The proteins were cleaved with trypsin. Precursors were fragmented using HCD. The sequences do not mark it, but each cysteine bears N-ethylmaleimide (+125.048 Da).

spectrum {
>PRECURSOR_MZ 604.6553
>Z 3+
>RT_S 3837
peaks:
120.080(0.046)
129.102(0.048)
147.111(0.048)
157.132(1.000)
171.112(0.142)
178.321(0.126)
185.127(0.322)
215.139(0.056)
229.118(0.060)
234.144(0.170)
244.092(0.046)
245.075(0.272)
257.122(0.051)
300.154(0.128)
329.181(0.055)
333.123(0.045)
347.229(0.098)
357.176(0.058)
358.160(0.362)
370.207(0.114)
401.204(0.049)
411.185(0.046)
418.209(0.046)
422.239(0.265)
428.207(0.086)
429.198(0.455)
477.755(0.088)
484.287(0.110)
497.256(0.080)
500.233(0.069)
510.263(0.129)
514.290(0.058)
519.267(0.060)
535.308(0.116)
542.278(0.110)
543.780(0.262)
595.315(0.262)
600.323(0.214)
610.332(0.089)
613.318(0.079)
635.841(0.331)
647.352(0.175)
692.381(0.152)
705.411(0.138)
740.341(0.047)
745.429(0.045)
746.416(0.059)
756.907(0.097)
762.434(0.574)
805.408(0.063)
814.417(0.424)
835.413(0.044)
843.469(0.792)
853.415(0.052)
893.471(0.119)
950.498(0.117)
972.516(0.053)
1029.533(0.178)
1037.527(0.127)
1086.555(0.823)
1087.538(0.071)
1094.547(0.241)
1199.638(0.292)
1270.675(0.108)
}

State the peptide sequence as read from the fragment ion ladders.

The precursor, m/z 604.6553 with charge state 3+, has neutral mass 1810.944 Da.

Reading from the C-terminal end, the y series starts at water plus a proton (19.018):
y1 147.111: +128.093 = K
y2 234.144: +87.033 = S
y3 347.229: +113.085 = L/I
y4 484.287: +137.058 = H
y5 647.352: +163.065 = Y
y6 746.416: +99.064 = V
y7 843.469: +97.053 = P
y8 972.516: +129.047 = E
y9 1029.533: +57.017 = G
y10 1086.555: +57.022 = G
y11 1199.638: +113.083 = L/I
y12 1270.675: +71.037 = A
How far from the last y ion to MH+? 541.28 = a gap (residues unknown)

b-ion series, N-terminus onward, starting at 1.007 (a proton):
b2 185.127: +184.120 = a gap that fits A + L/I (order open)
b3 300.154: +115.027 = D
b4 429.198: +129.044 = E
b5 542.278: +113.080 = L/I
b6 613.318: +71.040 = A

These steps get as far as [gap 184.120]DELALGGEPVYHLSK, leaving the gaps open. I and L are not distinguished.

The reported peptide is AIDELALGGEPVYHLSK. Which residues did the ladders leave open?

184.120 = AI (calculated 184.121)
Whole peptide: calculated 1810.947 Da, measured 1810.944.

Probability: 99%
Peak identities:
147.11  y1
234.14  y2
347.23  y3
484.29  y4
647.35  y5
746.42  y6
843.47  y7
422.24  y7++
972.52  y8
1029.53  y9
1086.56  y10
543.78  y10++
1199.64  y11
600.32  y11++
1270.68  y12
635.84  y12++
692.38  y13++
756.91  y14++
814.42  y15++
185.13  b2
300.15  b3
429.20  b4
542.28  b5
613.32  b6
129.10  y1-H2O
477.76  y8-H2O++
805.41  y15-H2O++
411.19  b4-H2O
157.13  a2
401.20  a4
171.11  internal LG
229.12  internal ID
244.09  internal GGE
245.08  internal DE
357.18  internal LGGE
358.16  internal IDE
610.33  internal PVYHL